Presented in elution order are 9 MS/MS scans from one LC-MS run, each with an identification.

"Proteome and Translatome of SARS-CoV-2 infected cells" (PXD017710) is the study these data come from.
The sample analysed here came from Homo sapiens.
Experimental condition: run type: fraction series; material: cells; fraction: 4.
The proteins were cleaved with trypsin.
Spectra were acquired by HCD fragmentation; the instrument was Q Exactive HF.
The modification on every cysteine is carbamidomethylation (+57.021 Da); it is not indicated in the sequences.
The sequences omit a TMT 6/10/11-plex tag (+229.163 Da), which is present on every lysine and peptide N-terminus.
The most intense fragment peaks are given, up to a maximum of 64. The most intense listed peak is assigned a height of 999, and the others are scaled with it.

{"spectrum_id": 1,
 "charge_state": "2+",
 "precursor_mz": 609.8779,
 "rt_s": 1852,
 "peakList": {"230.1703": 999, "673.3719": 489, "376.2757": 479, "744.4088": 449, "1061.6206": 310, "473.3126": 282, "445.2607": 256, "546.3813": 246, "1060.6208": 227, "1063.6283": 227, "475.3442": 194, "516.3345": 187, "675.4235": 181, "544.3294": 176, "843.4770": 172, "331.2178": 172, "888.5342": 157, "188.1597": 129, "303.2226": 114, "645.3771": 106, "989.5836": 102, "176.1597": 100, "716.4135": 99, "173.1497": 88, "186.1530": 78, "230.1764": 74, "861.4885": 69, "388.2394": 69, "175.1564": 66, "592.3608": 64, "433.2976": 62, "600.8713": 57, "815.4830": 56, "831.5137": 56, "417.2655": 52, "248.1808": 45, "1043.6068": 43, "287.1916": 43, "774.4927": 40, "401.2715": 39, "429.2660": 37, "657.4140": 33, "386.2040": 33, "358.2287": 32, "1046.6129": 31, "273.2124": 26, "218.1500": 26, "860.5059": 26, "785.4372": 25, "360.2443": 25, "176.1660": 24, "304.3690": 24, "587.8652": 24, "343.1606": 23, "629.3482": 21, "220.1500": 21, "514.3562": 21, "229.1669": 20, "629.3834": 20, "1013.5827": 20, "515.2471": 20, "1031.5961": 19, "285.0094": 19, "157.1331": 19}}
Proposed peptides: {"TGGVEAVK": "secure"}
Precursor mass error: +2.2 ppm | Intensity explained: 66% | Bond coverage: 7 of 7 | From protein: Actin nucleation-promoting factor WASL (WASL, O00401) | Neutral mass: 1217.741 Da | Order not fixed by the main ion series: none
Explained peaks:
m/z 230.1703: cleaved tag
m/z 303.2226: a1
m/z 331.2178: b1
m/z 343.1606: internal GGVE
m/z 360.2443: a2
m/z 376.2757: y1
m/z 388.2394: b2
m/z 417.2655: a3
m/z 445.2607: b3
m/z 475.3442: y2
m/z 516.3345: a4
m/z 544.3294: b4
m/z 546.3813: y3
m/z 600.8713: prec-H2O(2+)
m/z 645.3771: a5
m/z 657.4140: y4-H2O
m/z 673.3719: b5
m/z 675.4235: y4
m/z 716.4135: a6
m/z 744.4088: b6
m/z 774.4927: y5
m/z 815.4830: a7
m/z 831.5137: y6
m/z 843.4770: b7
m/z 888.5342: y7

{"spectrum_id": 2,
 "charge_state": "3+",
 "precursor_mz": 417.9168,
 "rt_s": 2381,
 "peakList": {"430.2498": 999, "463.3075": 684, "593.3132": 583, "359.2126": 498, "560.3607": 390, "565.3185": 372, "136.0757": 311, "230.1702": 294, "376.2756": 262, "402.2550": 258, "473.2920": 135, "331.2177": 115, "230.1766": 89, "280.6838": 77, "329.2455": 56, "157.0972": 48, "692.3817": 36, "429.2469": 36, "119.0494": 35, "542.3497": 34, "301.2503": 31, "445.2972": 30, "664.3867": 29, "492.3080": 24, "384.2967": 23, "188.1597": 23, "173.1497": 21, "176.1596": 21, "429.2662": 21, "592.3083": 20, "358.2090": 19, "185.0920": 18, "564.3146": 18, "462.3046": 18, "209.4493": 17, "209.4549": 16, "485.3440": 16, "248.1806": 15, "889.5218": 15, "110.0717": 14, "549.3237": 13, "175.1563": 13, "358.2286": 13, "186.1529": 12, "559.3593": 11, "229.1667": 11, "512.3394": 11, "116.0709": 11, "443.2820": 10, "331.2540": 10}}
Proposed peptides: {"EAYVPSK": "secure"}
Precursor mass error: +0.7 ppm | Intensity explained: 86% | Bond coverage: 6 of 6 | From protein: Coronin-1B (CORO1B, Q9BR76) | Neutral mass: 1250.729 Da | Order not fixed by the main ion series: none
Explained peaks:
m/z 136.0757: imm(Y)
m/z 157.0972: internal PS-CO
m/z 185.0920: internal PS
m/z 230.1702: cleaved tag
m/z 280.6838: y3(2+)
m/z 331.2177: a1
m/z 359.2126: b1
m/z 376.2756: y1
m/z 402.2550: a2
m/z 430.2498: b2
m/z 445.2972: y2-H2O
m/z 463.3075: y2
m/z 542.3497: y3-H2O
m/z 560.3607: y3
m/z 565.3185: a3
m/z 593.3132: b3
m/z 664.3867: a4
m/z 692.3817: b4

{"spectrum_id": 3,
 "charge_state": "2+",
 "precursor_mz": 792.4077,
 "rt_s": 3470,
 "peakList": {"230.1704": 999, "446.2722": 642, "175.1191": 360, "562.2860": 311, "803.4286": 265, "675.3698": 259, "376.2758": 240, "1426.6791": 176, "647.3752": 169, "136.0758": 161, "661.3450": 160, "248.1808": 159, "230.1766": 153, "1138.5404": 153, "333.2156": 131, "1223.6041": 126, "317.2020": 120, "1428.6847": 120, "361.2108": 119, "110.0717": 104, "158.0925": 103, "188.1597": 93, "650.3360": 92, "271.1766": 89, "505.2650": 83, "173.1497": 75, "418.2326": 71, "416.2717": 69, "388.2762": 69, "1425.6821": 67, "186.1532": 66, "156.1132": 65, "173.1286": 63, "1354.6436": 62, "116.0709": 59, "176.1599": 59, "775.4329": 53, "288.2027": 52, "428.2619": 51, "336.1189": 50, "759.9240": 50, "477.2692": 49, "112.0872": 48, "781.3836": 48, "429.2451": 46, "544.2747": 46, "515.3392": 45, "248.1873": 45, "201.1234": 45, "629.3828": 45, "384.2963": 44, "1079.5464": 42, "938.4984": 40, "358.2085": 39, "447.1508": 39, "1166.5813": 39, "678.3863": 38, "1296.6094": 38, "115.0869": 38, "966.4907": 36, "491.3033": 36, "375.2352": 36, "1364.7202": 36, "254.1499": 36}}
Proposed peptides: {"MGSGIQYGDASLR": "secure"}
Precursor mass error: +2.0 ppm | Intensity explained: 66% | Bond coverage: 11 of 12 | From protein: Ras-related protein Rab-4B (RAB4B, P61018) | Neutral mass: 1582.801 Da | Order not fixed by the main ion series: G8-D9
Explained peaks:
m/z 112.0872: imm(R-NH3)
m/z 136.0758: imm(Y)
m/z 158.0925: y1-NH3
m/z 173.1286: internal SL-CO
m/z 175.1191: y1
m/z 201.1234: internal SL
m/z 230.1704: cleaved tag
m/z 271.1766: y2-NH3
m/z 288.2027: y2
m/z 333.2156: a1
m/z 336.1189: internal YGD
m/z 358.2085: y3-NH3
m/z 361.2108: b1
m/z 375.2352: y3
m/z 418.2326: b2
m/z 428.2619: y4-H2O
m/z 429.2451: y4-NH3
m/z 446.2722: y4
m/z 477.2692: a3
m/z 505.2650: b3
m/z 544.2747: b4-H2O
m/z 562.2860: b4
m/z 647.3752: a5
m/z 675.3698: b5
m/z 775.4329: a6
m/z 781.3836: y7
m/z 803.4286: b6
m/z 938.4984: a7
m/z 966.4907: b7
m/z 1079.5464: y10
m/z 1138.5404: b9
m/z 1166.5813: y11
m/z 1223.6041: y12
m/z 1296.6094: b11

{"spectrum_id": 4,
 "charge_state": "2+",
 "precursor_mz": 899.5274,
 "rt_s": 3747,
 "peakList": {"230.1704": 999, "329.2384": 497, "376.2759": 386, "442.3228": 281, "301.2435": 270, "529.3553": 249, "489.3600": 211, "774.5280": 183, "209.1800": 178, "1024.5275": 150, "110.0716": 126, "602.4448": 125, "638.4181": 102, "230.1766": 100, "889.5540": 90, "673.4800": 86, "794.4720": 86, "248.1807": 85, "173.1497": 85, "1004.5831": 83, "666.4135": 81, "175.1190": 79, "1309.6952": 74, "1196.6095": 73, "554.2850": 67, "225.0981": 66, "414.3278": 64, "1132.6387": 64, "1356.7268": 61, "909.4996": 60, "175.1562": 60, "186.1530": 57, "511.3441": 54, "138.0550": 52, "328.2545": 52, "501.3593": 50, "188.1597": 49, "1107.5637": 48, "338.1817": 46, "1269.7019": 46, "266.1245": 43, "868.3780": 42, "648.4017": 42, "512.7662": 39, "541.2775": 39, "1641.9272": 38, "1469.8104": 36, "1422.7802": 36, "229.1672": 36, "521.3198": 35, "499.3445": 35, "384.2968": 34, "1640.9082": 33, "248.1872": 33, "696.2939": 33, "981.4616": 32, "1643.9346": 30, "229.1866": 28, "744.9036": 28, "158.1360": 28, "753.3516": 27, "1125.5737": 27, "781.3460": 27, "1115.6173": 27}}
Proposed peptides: {"VLSHQDDTALLK": "secure"}
Precursor mass error: +0.0 ppm | Intensity explained: 79% | Bond coverage: 11 of 11 | From protein: Cullin-5 (CUL5, Q93034) | Neutral mass: 1797.040 Da | Order not fixed by the main ion series: none
Explained peaks:
m/z 110.0716: imm(H)
m/z 225.0981: internal SH
m/z 230.1704: cleaved tag
m/z 266.1245: internal HQ
m/z 301.2435: a1
m/z 329.2384: b1
m/z 338.1817: internal LSH
m/z 376.2759: y1
m/z 414.3278: a2
m/z 442.3228: b2
m/z 489.3600: y2
m/z 501.3593: a3
m/z 511.3441: b3-H2O
m/z 512.7662: b7(2+)
m/z 529.3553: b3
m/z 554.2850: b8-H2O(2+)
m/z 602.4448: y3
m/z 638.4181: a4
m/z 648.4017: b4-H2O
m/z 666.4135: b4
m/z 673.4800: y4
m/z 774.5280: y5
m/z 794.4720: b5
m/z 889.5540: y6
m/z 909.4996: b6
m/z 1004.5831: y7
m/z 1024.5275: b7
m/z 1107.5637: b8-H2O
m/z 1115.6173: y8-NH3
m/z 1125.5737: b8
m/z 1132.6387: y8
m/z 1196.6095: b9
m/z 1269.7019: y9
m/z 1309.6952: b10
m/z 1356.7268: y10
m/z 1422.7802: b11
m/z 1469.8104: y11

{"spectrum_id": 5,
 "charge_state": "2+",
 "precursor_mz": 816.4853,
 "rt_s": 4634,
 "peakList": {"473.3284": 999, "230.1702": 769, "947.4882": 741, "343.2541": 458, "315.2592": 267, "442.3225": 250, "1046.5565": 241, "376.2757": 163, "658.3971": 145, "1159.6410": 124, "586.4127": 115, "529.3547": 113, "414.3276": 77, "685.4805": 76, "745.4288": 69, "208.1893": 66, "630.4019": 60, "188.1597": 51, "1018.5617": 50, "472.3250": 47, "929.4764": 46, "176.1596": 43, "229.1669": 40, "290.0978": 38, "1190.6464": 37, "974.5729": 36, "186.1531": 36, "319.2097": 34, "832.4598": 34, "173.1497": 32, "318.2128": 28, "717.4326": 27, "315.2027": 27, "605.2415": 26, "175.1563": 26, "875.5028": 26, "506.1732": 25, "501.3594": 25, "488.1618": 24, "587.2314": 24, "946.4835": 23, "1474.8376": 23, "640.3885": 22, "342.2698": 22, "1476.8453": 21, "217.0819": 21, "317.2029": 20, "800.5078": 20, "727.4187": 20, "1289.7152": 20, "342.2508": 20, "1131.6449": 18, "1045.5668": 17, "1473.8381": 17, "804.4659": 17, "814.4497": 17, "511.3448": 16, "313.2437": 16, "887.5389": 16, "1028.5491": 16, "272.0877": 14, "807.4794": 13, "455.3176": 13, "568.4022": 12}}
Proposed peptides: {"LVSESSDVLPK": "secure"}
Precursor mass error: +0.8 ppm | Intensity explained: 88% | Bond coverage: 10 of 10 | From protein: Keratin, type II cytoskeletal 8 (KRT8, P05787) | Neutral mass: 1630.956 Da | Order not fixed by the main ion series: none
Explained peaks:
m/z 217.0819: internal SE
m/z 230.1702: cleaved tag
m/z 272.0877: internal SSD-H2O
m/z 290.0978: internal SSD
m/z 315.2592: a1
m/z 343.2541: b1
m/z 376.2757: y1
m/z 414.3276: a2
m/z 442.3225: b2
m/z 455.3176: y2-H2O
m/z 473.3284: y2
m/z 501.3594: a3
m/z 511.3448: b3-H2O
m/z 529.3547: b3
m/z 568.4022: y3-H2O
m/z 586.4127: y3
m/z 630.4019: a4
m/z 640.3885: b4-H2O
m/z 658.3971: b4
m/z 685.4805: y4
m/z 717.4326: a5
m/z 727.4187: b5-H2O
m/z 745.4288: b5
m/z 800.5078: y5
m/z 804.4659: a6
m/z 807.4794: prec-H2O(2+)
m/z 814.4497: b6-H2O
m/z 832.4598: b6
m/z 887.5389: y6
m/z 929.4764: b7-H2O
m/z 947.4882: b7
m/z 974.5729: y7
m/z 1018.5617: a8
m/z 1028.5491: b8-H2O
m/z 1046.5565: b8
m/z 1131.6449: a9
m/z 1159.6410: b9
m/z 1190.6464: y9
m/z 1289.7152: y10

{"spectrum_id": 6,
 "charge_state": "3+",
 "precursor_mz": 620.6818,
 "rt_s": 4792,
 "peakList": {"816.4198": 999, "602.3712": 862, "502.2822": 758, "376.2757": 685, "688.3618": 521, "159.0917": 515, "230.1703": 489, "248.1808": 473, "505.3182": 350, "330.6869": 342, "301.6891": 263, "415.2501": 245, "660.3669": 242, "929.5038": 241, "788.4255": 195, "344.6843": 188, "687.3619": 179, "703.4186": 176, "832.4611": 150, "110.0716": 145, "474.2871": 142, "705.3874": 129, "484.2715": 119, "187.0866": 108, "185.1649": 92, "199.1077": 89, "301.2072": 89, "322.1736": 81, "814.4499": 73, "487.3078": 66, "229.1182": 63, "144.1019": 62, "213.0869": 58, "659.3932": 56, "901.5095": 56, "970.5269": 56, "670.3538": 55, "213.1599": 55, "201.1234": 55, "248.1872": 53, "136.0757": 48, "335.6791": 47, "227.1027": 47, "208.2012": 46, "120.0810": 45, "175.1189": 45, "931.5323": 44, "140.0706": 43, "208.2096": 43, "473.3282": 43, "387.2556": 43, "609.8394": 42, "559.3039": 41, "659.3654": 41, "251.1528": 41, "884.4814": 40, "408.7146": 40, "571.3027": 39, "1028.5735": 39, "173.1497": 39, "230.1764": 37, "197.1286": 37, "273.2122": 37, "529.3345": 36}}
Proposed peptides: {"ANSWQLVETPEK": "secure"}
Precursor mass error: +2.2 ppm | Intensity explained: 74% | Bond coverage: 11 of 11 | From protein: Disks large-associated protein 4 (DLGAP4, Q9Y2H0) | Neutral mass: 1859.024 Da | Order not fixed by the main ion series: none
Explained peaks:
m/z 159.0917: imm(W)
m/z 185.1649: internal LV-CO
m/z 199.1077: internal TP
m/z 201.1234: internal VE-CO
m/z 213.1599: internal LV
m/z 227.1027: internal PE
m/z 229.1182: internal VE
m/z 230.1703: cleaved tag
m/z 273.2122: a1
m/z 301.2072: b1
m/z 301.6891: y3(2+)
m/z 376.2757: y1
m/z 387.2556: a2
m/z 415.2501: b2
m/z 474.2871: a3
m/z 484.2715: b3-H2O
m/z 487.3078: y2-H2O
m/z 502.2822: b3
m/z 505.3182: y2
m/z 602.3712: y3
m/z 660.3669: a4
m/z 670.3538: b4-H2O
m/z 688.3618: b4
m/z 703.4186: y4
m/z 788.4255: a5
m/z 814.4499: y5-H2O
m/z 816.4198: b5
m/z 832.4611: y5
m/z 901.5095: a6
m/z 929.5038: b6
m/z 931.5323: y6
m/z 1028.5735: b7

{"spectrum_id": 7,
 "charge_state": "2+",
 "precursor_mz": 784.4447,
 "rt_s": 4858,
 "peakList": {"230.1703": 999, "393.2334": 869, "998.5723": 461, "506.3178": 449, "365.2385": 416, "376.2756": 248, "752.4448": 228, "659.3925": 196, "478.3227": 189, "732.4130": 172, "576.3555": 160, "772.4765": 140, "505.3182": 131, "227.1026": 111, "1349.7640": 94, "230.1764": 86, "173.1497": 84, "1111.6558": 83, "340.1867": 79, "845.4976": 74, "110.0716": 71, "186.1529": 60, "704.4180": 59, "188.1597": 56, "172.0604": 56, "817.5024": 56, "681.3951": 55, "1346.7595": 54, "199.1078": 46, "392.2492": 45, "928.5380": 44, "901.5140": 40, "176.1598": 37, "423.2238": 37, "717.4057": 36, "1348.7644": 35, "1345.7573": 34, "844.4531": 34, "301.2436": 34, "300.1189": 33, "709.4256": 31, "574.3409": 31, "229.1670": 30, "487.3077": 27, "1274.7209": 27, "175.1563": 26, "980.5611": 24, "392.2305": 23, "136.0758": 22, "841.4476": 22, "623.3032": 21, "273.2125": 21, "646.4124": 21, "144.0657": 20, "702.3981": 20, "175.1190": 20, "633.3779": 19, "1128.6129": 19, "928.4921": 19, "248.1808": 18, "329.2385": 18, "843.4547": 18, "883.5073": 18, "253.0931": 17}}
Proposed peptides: {"YLPELM[+15.9949]AEK": "secure"}
Precursor mass error: +1.0 ppm | Intensity explained: 79% | Bond coverage: 7 of 8 | Neutral mass: 1566.875 Da | Order not fixed by the main ion series: P3-E4
Explained peaks:
m/z 136.0758: imm(Y)
m/z 199.1078: internal PE-CO
m/z 227.1026: internal PE
m/z 230.1703: cleaved tag
m/z 340.1867: internal LPE
m/z 365.2385: a1
m/z 376.2756: y1
m/z 393.2334: b1
m/z 478.3227: a2
m/z 487.3077: y2-H2O
m/z 505.3182: y2
m/z 506.3178: b2
m/z 576.3555: y3
m/z 659.3925: y4-CH4SO
m/z 704.4180: a4
m/z 732.4130: b4
m/z 752.4448: prec-CH4SO(2+)
m/z 772.4765: y5-CH4SO
m/z 817.5024: a5
m/z 845.4976: b5
m/z 901.5140: y6-CH4SO
m/z 928.5380: b6-CH4SO
m/z 998.5723: y7-CH4SO
m/z 1111.6558: y8-CH4SO
m/z 1128.6129: b8-CH4SO

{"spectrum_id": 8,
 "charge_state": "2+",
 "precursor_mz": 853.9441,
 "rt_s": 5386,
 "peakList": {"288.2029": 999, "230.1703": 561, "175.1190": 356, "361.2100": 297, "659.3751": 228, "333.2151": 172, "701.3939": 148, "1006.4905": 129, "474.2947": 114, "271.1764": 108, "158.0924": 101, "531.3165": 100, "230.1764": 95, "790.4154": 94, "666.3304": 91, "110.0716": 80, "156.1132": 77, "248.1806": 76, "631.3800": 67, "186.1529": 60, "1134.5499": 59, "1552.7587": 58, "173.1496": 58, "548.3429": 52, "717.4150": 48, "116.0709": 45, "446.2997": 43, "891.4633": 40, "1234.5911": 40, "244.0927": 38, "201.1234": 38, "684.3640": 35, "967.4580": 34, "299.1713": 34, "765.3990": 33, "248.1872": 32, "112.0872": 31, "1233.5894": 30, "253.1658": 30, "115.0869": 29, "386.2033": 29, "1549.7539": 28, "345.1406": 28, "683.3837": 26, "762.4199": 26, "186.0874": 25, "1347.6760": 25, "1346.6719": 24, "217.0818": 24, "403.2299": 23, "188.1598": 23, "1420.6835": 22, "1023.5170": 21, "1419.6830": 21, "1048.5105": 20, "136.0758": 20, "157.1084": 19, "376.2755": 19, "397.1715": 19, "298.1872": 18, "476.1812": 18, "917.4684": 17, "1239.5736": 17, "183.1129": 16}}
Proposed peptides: {"MLGQMTDQVADLR": "secure"}
Precursor mass error: +2.5 ppm | Intensity explained: 79% | Bond coverage: 11 of 12 | From protein: Vinculin (VCL, P18206) | Neutral mass: 1705.874 Da | Order not fixed by the main ion series: V9-A10
Explained peaks:
m/z 112.0872: imm(R-NH3)
m/z 157.1084: y1-H2O
m/z 158.0924: y1-NH3
m/z 175.1190: y1
m/z 186.0874: internal GQ
m/z 217.0818: internal TD
m/z 230.1703: cleaved tag
m/z 244.0927: internal DQ
m/z 271.1764: y2-NH3
m/z 288.2029: y2
m/z 299.1713: internal LGQ
m/z 333.2151: a1
m/z 345.1406: internal TDQ
m/z 361.2100: b1
m/z 386.2033: y3-NH3
m/z 403.2299: y3
m/z 446.2997: a2
m/z 474.2947: b2
m/z 476.1812: internal QMTD
m/z 531.3165: b3
m/z 631.3800: a4
m/z 659.3751: b4
m/z 683.3837: y6-H2O
m/z 684.3640: y6-NH3
m/z 701.3939: y6
m/z 762.4199: a5
m/z 790.4154: b5
m/z 891.4633: b6
m/z 917.4684: y8
m/z 1006.4905: b7
m/z 1048.5105: y9
m/z 1134.5499: b8
m/z 1233.5894: y11
m/z 1234.5911: y11 M+1
m/z 1346.6719: y12
m/z 1347.6760: y12 M+1
m/z 1419.6830: b11
m/z 1420.6835: b11 M+1

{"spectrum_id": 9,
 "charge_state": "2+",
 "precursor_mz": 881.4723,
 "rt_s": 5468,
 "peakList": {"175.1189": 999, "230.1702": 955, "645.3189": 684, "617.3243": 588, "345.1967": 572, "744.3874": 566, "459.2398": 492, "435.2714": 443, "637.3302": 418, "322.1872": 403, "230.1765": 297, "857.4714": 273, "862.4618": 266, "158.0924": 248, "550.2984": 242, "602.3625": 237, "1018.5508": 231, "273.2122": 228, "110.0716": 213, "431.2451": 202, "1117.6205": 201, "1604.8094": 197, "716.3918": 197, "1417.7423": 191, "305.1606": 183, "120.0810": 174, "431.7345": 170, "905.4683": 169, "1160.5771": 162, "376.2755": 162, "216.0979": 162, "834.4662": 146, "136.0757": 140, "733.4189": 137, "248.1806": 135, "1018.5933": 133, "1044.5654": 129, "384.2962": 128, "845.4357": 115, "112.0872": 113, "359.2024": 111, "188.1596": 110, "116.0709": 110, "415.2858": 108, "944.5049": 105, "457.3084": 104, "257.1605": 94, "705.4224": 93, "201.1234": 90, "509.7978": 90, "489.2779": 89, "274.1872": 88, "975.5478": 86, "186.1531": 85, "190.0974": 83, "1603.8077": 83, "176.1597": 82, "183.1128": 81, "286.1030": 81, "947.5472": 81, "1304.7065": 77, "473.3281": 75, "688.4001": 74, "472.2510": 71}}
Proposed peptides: {"DNWVLSSEISQVR": "secure"}
Precursor mass error: +2.3 ppm | Intensity explained: 57% | Bond coverage: 10 of 12 | From protein: Acyl-coenzyme A thioesterase 11 (ACOT11, Q8WXI4) | Neutral mass: 1760.930 Da | Order not fixed by the main ion series: S7-E8, S10-Q11
Explained peaks:
m/z 112.0872: imm(R-NH3)
m/z 158.0924: y1-NH3
m/z 175.1189: y1
m/z 183.1128: internal LS-H2O
m/z 201.1234: internal LS
m/z 216.0979: internal SQ
m/z 230.1702: cleaved tag
m/z 257.1605: y2-NH3
m/z 274.1872: y2
m/z 345.1967: b1
m/z 431.2451: a2
m/z 459.2398: b2
m/z 472.2510: y4-NH3
m/z 489.2779: y4
m/z 602.3625: y5
m/z 617.3243: a3
m/z 645.3189: b3
m/z 716.3918: a4
m/z 744.3874: b4
m/z 857.4714: b5
m/z 905.4683: y8
m/z 944.5049: b6
m/z 1018.5508: y9
m/z 1117.6205: y10
m/z 1160.5771: b8
m/z 1417.7423: y12